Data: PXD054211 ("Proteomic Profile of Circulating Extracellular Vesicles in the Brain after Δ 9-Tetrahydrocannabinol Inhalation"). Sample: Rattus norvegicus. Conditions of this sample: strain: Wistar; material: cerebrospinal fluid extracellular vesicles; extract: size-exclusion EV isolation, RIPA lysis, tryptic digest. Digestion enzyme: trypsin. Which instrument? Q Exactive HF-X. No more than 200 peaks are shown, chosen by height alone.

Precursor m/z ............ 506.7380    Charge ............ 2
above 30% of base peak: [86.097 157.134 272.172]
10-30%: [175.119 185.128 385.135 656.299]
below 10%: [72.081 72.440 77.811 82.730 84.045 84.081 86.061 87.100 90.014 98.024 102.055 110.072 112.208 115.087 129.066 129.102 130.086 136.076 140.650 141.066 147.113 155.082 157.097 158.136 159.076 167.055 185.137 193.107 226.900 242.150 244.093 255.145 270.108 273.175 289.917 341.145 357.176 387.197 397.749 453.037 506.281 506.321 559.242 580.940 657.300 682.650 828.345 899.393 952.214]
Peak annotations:
ion	m/z
y(2)	272.17
imm(L/I)	86.10
a(2)	157.13
b(2)	185.13
y(6)	656.30
DPGD internal	385.14
y(1)	175.12
b(3)	242.15
y(2) isotope	273.18
b(4)	357.18
y(6) isotope	657.30
y(8)	828.35
GDP internal	270.11
y(2)-NH3	255.15
AGD internal	244.09
imm(L/I) isotope	87.10
PG internal	155.08
a(2) isotope	158.14
AGDP internal	341.15
y(9)	899.39
y(3)	387.20
y(5)	559.24
AG internal	129.07
Ranking: {"LAGDPGDDPR": 0.99}
Theoretical neutral mass: 1011.4621 Da; Mass error: -0.7 ppm; Bonds covered: 8 of 9; Order not shown by the fragments: G6-D7